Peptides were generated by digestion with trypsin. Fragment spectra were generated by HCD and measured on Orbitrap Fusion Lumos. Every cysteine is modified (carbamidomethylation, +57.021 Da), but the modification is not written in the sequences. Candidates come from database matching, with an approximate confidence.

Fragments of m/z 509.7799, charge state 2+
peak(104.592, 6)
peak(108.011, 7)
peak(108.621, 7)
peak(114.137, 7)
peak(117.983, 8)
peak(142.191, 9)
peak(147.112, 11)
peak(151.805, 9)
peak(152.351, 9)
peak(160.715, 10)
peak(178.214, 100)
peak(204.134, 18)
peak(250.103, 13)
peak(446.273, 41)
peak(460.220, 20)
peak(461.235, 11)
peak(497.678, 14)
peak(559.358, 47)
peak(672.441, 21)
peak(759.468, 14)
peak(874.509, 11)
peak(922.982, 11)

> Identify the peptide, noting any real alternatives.
GSDSLIK(gg)GK 99%

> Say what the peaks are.
147.112 y(1)
204.134 y(2)
446.273 y(3)
559.358 y(4)
672.441 y(5)
759.468 y(6)
874.509 y(7)

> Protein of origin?
Prohibitin-2 (PHB2, Q99623), residues 290 to 298.

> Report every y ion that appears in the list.
y1, y2, y3, y4, y5, y6 and y7.

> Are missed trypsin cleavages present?
None were missed.